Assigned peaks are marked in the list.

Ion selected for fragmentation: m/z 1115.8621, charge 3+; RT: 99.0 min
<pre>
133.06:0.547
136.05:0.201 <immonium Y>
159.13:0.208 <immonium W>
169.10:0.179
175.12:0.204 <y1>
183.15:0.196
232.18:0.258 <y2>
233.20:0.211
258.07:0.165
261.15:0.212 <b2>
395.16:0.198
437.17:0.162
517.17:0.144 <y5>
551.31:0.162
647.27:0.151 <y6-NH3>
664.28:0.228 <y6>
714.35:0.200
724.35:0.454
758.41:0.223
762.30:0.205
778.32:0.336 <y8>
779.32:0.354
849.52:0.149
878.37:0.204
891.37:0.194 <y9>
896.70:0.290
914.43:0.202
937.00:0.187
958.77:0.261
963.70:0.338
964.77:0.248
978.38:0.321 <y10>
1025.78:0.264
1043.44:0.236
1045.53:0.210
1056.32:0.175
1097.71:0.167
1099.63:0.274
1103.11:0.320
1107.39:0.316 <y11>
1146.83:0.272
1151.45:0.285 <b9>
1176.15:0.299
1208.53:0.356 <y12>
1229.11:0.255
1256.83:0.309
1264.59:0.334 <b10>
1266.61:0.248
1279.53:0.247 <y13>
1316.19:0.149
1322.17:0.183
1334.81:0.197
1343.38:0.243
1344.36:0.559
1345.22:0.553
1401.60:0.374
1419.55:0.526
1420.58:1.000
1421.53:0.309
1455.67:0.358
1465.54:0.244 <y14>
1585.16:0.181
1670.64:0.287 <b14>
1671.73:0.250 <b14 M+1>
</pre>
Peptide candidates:
  FLRTPEYDELFSGDPIWATESIGGM[+15.9949]GLDGR | 99%
Theoretical neutral mass: 3344.5660 Da | Precursor error: -0.4 ppm | Bonds covered: 15 of 29 | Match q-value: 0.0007 | Precursor neutral mass: 3344.564 Da | Residues whose order the peaks leave open: F1-L2, R3-E9, F11-D14, P15-I16, G26-D28

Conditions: The proteins underwent trypsin digestion. Instrument = Orbitrap Fusion; fragmentation = HCD. Low-resolution MS/MS; allow 0.5 m/z on fragment masses.